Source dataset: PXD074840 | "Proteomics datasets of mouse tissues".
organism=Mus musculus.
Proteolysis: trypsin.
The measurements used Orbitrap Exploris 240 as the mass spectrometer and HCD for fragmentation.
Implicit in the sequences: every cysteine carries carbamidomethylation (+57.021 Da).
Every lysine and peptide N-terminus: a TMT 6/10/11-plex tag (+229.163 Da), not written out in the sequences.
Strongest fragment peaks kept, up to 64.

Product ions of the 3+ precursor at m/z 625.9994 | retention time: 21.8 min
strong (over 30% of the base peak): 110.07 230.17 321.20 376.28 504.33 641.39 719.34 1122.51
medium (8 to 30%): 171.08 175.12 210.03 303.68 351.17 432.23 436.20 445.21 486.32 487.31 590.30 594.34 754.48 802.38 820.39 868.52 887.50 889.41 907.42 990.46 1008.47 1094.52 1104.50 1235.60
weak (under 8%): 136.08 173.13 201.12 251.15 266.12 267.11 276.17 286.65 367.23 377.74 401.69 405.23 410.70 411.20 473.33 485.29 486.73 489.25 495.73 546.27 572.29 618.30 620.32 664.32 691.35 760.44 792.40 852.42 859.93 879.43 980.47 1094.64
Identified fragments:
ion	m/z
y2	504.33
immonium H	110.07
y1	376.28
y3	641.39
cleaved tag	230.17
b5	719.34
b9	1122.51
y3++	321.20
b4	590.30
b6	820.39
y2-NH3	487.31
b7	907.42
b2	432.23
b8	1008.47
b7-H2O	889.41
b8-H2O	990.46
y2-H2O	486.32
y4	754.48
y5	868.52
b6-H2O	802.38
b10	1235.60
a9	1094.52
b9-H2O	1104.50
prec-NH3+++	620.32
b4-H2O	572.29
int. HQ	266.12
a5	691.35
int. LH	251.15
b3	489.25
y4++	377.74
a8	980.47
y6++	485.29
a6	792.40
a7	879.43
Suggested sequence: SDGTETSTNLHQK
Posterior probability: 99%
Next best: nothing close
Modifications: only the fixed ones
Molecular formula: C72[13C]8H132N20[15N]2O29
Calculated mass: 1874.9740 Da
Precursor mass error: +1.3 ppm
Explained intensity: 78%
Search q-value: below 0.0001
Protein's organism: Mus musculus
Precursor neutral mass: 1874.976 Da